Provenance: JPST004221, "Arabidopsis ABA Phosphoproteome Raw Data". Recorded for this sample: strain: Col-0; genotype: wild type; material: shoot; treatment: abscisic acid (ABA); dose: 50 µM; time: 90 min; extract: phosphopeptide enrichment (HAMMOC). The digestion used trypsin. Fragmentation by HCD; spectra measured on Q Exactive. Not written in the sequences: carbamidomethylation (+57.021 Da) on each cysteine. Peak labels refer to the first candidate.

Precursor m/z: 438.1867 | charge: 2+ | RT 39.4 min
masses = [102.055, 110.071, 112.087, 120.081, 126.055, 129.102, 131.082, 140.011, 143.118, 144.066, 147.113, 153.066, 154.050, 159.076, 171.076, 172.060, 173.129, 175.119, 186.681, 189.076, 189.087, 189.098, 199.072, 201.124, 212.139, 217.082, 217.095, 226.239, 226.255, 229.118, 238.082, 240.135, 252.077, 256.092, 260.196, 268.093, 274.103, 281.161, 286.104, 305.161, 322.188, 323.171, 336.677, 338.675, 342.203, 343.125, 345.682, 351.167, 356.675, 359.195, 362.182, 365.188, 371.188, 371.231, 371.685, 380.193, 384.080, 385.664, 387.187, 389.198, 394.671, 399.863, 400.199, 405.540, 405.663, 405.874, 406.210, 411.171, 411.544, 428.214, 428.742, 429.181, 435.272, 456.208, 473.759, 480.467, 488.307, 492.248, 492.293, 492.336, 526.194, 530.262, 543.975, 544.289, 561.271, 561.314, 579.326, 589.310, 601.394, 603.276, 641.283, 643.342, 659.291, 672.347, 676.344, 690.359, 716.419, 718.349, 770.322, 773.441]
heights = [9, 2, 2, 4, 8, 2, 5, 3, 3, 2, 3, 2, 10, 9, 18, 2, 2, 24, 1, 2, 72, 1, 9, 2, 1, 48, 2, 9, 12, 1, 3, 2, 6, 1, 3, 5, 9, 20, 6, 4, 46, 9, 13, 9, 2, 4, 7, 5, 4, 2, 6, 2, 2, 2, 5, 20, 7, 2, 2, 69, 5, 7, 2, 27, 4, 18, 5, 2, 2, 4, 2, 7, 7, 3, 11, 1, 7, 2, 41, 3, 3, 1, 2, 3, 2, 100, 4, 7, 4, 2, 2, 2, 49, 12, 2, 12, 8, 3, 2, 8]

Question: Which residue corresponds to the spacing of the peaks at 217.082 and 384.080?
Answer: Peak-to-peak difference 166.998; matches serine (S) with phosphorylation, residue mass 166.998.

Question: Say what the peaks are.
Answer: [(561.314, "y5-H3PO4"), (189.087, "a2"), (389.198, "prec-H3PO4(2+)"), (659.291, "y5"), (217.082, "b2"), (322.188, "y2"), (492.293, "y4"), (175.119, "y1"), (281.161, "y5-H3PO4(2+)"), (690.359, "y6-H3PO4"), (199.072, "b2-H2O"), (102.055, "imm E"), (435.272, "y3"), (345.682, "y6-H3PO4(2+)"), (429.181, "prec-H2O(2+)"), (384.080, "b3"), (286.104, "b3-H3PO4"), (394.671, "y6(2+)"), (305.161, "y2-NH3"), (343.125, "b4-H3PO4"), (120.081, "imm F"), (456.208, "b5-H3PO4"), (770.322, "y6-H2O"), (112.087, "imm R-NH3"), (641.283, "y5-H2O"), (385.664, "y6-H2O(2+)"), (603.276, "b6-H3PO4")]

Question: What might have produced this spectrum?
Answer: SES(ph)GIFR
Confidence in the match: 99%